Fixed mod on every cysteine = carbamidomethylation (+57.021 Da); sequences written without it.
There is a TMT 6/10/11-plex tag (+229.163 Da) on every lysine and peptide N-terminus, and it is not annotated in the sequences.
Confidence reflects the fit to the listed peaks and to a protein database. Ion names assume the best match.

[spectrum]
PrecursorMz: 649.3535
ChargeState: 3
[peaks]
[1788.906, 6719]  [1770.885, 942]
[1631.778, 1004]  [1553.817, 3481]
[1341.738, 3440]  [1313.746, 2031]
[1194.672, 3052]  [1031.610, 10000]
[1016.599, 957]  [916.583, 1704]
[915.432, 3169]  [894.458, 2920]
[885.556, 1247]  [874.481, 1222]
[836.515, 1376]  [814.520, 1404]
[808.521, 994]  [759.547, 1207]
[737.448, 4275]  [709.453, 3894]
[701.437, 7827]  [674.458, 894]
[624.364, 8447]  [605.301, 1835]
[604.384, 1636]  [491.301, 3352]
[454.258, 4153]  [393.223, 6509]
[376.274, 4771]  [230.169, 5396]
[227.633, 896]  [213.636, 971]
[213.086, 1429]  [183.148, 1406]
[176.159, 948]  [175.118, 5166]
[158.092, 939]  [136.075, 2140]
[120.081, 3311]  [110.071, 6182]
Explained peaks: [(175.118, "y1 +R"), (393.223, "y3 +FA"), (605.301, "y5 +PD"), (915.432, "y7 +YF"), (674.458, "b2 +SK"), (916.583, "b4 +IE"), (1031.610, "b5 +D"), (1194.672, "b6 +Y"), (1341.738, "b7 +F"), (1553.817, "b9 +PD"), (158.092, "y1-NH3"), (759.547, "a3"), (1313.746, "a7"), (120.081, "Imm-F"), (136.075, "Imm-Y"), (230.169, "cleaved tag")]
Plausible peptides:
  SKIEDYFPDFAR [0.99]
Calculated mass: 1945.0351 Da
Share of listed intensity explained: 44%
Precursor neutral mass: 1945.039 Da
Stretches of unproven order: S1-K2, I3-E4, P8-D9, F10-A11

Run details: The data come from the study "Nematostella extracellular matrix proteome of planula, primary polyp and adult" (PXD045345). The sample derives from Nematostella vectensis. The sample: material: decellularized mesoglea (extracellular matrix). Proteins were proteolysed with trypsin. Instrument = Q Exactive.